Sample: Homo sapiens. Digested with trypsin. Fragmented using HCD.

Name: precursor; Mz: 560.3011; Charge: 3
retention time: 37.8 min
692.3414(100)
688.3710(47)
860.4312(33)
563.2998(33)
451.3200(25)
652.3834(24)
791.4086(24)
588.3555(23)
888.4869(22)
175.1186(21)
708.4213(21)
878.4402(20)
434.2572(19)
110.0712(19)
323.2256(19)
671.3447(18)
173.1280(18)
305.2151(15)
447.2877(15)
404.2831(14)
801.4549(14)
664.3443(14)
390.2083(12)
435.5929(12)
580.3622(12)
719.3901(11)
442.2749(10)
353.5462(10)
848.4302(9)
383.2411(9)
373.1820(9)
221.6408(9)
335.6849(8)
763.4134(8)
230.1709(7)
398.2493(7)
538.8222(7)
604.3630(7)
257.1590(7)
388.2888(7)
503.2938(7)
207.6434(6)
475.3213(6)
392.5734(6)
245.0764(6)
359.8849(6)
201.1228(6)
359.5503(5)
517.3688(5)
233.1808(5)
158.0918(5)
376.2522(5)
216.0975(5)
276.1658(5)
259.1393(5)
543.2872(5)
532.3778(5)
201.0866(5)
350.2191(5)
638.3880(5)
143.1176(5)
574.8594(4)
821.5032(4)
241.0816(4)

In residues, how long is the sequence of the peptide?
It has 12 residues.

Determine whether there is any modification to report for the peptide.
Yes, the peptide is modified: a TMTpro tag on the N-terminus.

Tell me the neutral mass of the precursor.
The expression (m/z − 1.00728) × 3 evaluates to 1677.881 Da.

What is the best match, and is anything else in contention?
(+304.21)-EEEVSLQGINTR (firm)

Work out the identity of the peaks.
158.0918 -> y1-NH3, 173.1280 -> int(SL-CO), 175.1186 -> y1, 201.1228 -> int(SL), 216.0975 -> int(NT), 259.1393 -> y2-NH3, 276.1658 -> y2, 305.2151 -> whole tag, 335.6849 -> y6-H2O++, 373.1820 -> y3-NH3, 390.2083 -> y3, 434.2572 -> b1, 503.2938 -> y4, 543.2872 -> y5-NH3, 563.2998 -> b2, 664.3443 -> a3, 671.3447 -> y6-NH3, 688.3710 -> y6, 692.3414 -> b3, 763.4134 -> a4, 791.4086 -> b4, 801.4549 -> y7, 860.4312 -> b5-H2O, 878.4402 -> b5, 888.4869 -> y8